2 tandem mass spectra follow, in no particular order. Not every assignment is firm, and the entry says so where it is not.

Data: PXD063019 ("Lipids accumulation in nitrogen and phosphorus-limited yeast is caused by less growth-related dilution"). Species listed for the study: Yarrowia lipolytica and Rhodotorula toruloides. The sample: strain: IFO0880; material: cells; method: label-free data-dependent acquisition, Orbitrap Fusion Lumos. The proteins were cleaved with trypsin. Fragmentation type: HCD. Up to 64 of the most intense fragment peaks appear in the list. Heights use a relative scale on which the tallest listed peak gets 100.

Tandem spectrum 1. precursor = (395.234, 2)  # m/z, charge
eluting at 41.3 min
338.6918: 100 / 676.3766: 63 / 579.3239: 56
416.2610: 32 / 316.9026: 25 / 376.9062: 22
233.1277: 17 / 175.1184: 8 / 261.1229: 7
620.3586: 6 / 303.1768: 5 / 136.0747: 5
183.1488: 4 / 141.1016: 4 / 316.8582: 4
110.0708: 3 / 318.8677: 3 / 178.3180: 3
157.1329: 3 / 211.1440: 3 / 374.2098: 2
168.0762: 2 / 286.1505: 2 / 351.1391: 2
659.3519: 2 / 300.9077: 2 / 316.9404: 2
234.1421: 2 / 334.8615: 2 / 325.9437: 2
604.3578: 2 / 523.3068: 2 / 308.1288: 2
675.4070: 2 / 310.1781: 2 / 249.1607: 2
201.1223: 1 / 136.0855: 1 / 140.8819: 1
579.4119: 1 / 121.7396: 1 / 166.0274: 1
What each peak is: 175.1184 [y1+] | 303.1768 [y3+] | 416.2610 [y4+] | 579.3239 [y5+] | 676.3766 [y6+] | 338.6918 [y6++] | 211.1440 [b2+] | 374.2098 [b3+] | 286.1505 [y3-NH3+] | 659.3519 [y6-NH3+] | 183.1488 [a2+] | 233.1277 [int. PY-CO] | 261.1229 [int. PY] | 136.0747 [immonium Y]
Assignment: LPYLAGR (likely, 75%) or LPYIAGR (long shot, 25%)

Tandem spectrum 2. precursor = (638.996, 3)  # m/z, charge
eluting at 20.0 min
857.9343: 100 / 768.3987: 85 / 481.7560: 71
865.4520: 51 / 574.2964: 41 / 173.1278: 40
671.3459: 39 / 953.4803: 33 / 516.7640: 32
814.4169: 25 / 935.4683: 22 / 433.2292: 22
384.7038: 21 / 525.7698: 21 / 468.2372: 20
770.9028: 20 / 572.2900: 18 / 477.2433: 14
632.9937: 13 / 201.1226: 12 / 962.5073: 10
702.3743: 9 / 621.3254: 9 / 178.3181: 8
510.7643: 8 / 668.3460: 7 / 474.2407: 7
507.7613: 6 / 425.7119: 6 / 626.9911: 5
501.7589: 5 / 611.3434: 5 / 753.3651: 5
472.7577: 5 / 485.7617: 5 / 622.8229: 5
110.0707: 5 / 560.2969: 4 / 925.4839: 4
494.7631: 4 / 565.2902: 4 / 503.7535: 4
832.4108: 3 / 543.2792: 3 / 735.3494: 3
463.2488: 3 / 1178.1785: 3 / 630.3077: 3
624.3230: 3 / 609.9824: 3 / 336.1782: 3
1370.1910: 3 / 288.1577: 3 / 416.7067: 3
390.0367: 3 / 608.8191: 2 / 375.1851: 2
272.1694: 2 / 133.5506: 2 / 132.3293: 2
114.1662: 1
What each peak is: 272.1694 [y2+] | 574.2964 [y5+] | 671.3459 [y6+] | 336.1782 [y6++] | 768.3987 [y7+] | 384.7038 [y7++] | 865.4520 [y8+] | 433.2292 [y8++] | 962.5073 [y9+] | 481.7560 [y9++] | 624.3230 [y12++] | 702.3743 [y13++] | 770.9028 [y14++] | 814.4169 [y15++] | 543.2792 [y15+++] | 857.9343 [y16++] | 572.2900 [y16+++] | 609.9824 [y17+++] | 201.1226 [b2+] | 288.1577 [b3+] | 375.1851 [b4+] | 668.3460 [b6+] | 953.4803 [b9+] | 477.2433 [b9++] | 525.7698 [b10++] | 622.8229 [b12++] | 935.4683 [b9-H2O+] | 468.2372 [b9-H2O++] | 516.7640 [b10-H2O++] | 565.2902 [b11-H2O++] | 173.1278 [a2+] | 925.4839 [a9+] | 632.9937 [p-H2O+++] | 110.0707 [immonium H]
Assignment: SISSHRPTSPPPPSQSPR (toss-up, 50%) or SLSSHRPTSPPPPSQSPR (toss-up, 50%)